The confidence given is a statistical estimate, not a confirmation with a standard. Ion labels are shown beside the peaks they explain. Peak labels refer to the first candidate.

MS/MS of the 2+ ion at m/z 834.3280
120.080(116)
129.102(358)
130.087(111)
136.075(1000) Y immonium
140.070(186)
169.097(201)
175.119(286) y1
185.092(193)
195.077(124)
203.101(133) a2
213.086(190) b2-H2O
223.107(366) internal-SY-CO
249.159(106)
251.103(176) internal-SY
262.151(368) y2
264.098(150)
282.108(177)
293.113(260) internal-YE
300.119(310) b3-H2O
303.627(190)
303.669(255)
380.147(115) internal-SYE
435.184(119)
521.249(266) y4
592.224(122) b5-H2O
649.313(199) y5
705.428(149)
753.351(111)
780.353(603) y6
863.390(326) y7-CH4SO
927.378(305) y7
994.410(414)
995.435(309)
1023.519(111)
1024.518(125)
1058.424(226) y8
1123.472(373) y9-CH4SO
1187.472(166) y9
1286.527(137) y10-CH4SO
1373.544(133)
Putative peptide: ETSYEMM(+15.99)MQC(+57.02)VSR (95%)
Mods: oxidation on M7 and carbamidomethylation on C10 | Formula: C65H106N18O25S4 | Bond coverage: 8 of 12 | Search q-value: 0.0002 | From protein: Mitochondrial carrier homolog 1 (MTCH1, Q9NZJ7) | Measured neutral mass: 1666.641 Da

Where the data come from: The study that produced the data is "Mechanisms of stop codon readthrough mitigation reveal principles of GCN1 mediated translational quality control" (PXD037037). Species listed for the study: Caenorhabditis elegans and Homo sapiens. Proteolysis: trypsin. Note that the data were acquired on Q Exactive HF with HCD fragmentation.